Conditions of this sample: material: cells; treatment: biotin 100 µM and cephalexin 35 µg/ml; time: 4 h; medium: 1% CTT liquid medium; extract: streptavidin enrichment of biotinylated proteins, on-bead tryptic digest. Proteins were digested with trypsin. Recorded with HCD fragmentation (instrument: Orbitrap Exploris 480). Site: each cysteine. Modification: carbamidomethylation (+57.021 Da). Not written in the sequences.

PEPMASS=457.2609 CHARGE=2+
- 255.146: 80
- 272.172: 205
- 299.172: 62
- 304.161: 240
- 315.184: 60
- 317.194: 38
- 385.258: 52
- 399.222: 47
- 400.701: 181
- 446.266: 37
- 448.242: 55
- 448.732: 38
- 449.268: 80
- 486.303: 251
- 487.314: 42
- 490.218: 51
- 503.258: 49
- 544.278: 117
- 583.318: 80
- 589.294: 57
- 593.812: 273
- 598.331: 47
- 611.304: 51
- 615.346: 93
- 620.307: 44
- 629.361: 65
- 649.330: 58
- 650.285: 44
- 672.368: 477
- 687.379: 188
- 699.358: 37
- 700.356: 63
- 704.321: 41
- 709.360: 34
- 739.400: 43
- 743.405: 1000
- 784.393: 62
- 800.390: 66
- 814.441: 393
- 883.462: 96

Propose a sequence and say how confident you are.
VAAGETLPR (secure, 99%)

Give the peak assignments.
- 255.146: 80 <y2-NH3>
- 272.172: 205 <y2>
- 299.172: 62 <b4>
- 304.161: 240 <none>
- 315.184: 60 <none>
- 317.194: 38 <none>
- 385.258: 52 <y3>
- 399.222: 47 <none>
- 400.701: 181 <none>
- 446.266: 37 <none>
- 448.242: 55 <none>
- 448.732: 38 <none>
- 449.268: 80 <none>
- 486.303: 251 <y4>
- 487.314: 42 <none>
- 490.218: 51 <none>
- 503.258: 49 <none>
- 544.278: 117 <none>
- 583.318: 80 <none>
- 589.294: 57 <none>
- 593.812: 273 <none>
- 598.331: 47 <none>
- 611.304: 51 <none>
- 615.346: 93 <y5>
- 620.307: 44 <none>
- 629.361: 65 <none>
- 649.330: 58 <none>
- 650.285: 44 <none>
- 672.368: 477 <y6>
- 687.379: 188 <none>
- 699.358: 37 <none>
- 700.356: 63 <none>
- 704.321: 41 <none>
- 709.360: 34 <none>
- 739.400: 43 <b8>
- 743.405: 1000 <y7>
- 784.393: 62 <none>
- 800.390: 66 <none>
- 814.441: 393 <y8>
- 883.462: 96 <none>